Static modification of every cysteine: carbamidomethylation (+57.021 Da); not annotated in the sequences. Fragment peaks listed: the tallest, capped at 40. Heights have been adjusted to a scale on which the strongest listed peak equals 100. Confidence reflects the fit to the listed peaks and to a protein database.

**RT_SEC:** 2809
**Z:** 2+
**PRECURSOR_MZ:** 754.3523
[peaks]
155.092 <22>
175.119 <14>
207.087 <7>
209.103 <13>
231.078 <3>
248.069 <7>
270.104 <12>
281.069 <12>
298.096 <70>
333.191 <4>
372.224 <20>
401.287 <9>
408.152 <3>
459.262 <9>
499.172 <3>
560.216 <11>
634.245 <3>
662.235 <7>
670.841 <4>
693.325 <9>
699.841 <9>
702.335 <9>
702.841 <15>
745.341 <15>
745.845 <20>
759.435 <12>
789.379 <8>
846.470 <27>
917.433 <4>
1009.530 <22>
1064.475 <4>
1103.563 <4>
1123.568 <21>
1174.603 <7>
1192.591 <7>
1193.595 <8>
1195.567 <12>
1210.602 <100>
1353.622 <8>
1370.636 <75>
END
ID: HCSNYSTQELLR
Estimated probability: 0.99
Modified residues: only the fixed ones; Elemental formula: C62H98N20O22S; Monoisotopic mass: 1506.6885 Da; Explained intensity: 69%; Cleavages seen: 8 of 11; Protein: Dynamin-1-like protein (DNM1L, O00429); Organism: Homo sapiens; Residues the ladder does not order: T7-E9
Labelled peaks: y1 +R 175.119 | y3 +LL 401.287 | y6 +TQE 759.435 | y7 +S 846.470 | y8 +Y 1009.530 | y9 +N 1123.568 | y10 +S 1210.602 | y11 +C 1370.636 | b2 +HC 298.096 | b4 +SN 499.172 | b5 +Y 662.235 | y10-H2O 1192.591 | y11-NH3 1353.622 | a2 270.104 | p-H2O 2+ 745.341 | p-NH3 2+ 745.845 | internal CS 248.069 | y10-H2O M+1 1193.595

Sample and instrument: Sampled organism(s): Homo sapiens. The sample: strain: NB4; material: cells; medium: RPMI-1640; method: label-free nanoLC-MS/MS, Q Exactive, Top10 HCD. Tandem mass spectra were obtained by HCD.